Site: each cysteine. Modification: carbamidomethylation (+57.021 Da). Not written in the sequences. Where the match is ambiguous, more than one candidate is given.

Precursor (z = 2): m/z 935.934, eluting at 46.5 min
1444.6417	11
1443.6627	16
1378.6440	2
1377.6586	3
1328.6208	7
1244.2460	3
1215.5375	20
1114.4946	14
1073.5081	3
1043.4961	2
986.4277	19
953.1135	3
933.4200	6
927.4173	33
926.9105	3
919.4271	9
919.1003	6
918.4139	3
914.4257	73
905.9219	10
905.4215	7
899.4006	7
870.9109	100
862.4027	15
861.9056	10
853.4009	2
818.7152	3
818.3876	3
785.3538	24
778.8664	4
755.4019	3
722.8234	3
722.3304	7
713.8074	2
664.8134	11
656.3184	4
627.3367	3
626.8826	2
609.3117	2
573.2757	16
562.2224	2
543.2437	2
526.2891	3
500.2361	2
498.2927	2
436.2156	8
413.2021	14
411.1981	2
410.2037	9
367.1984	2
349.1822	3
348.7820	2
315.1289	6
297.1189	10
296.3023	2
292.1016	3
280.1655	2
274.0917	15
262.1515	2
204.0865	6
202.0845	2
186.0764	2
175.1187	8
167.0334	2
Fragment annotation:
  175.1187 y1
  262.1515 y2
  349.1822 y3
  436.2156 y4
  573.2757 y5
  785.3538 y7
  899.4006 y8
  986.4277 y9
  1114.4946 y10
  1215.5375 y11
  1328.6208 y12
  664.8134 y12++
  1443.6627 y13
  722.3304 y13++
  778.8664 y14++
  870.9109 y16++
  315.1289 b3
  543.2437 b5
  656.3184 b6
  713.8074 y13-NH3++
  861.9056 y16-H2O++
  862.4027 y16-NH3++
  297.1189 b3-H2O
  410.2037 b4-H2O
  927.4173 precursor-NH3++
  202.0845 internal-SN
  413.2021 internal-PSID
  526.2891 internal-PSIDL
  627.3367 internal-PSIDLT
Match: [+43.0058]-SPSIDLTQSNPDHSSSR (almost certain)
PTMs: carbamylation on the N-terminus
Chemical formula: C74H119N25O32
Share of listed intensity explained: 65%
Bonds covered: 14 of 16
Taxon: Homo sapiens
Order not shown by the fragments: P2-S3, P11-D12

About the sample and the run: The sample was taken from Homo sapiens. Conditions of this sample: strain: U2OS; treatment: hydroxyurea; time: 24 h; extract: His10-SUMO-2 conjugate purification (denaturing). Protease: trypsin. Precursor fragmentation: HCD.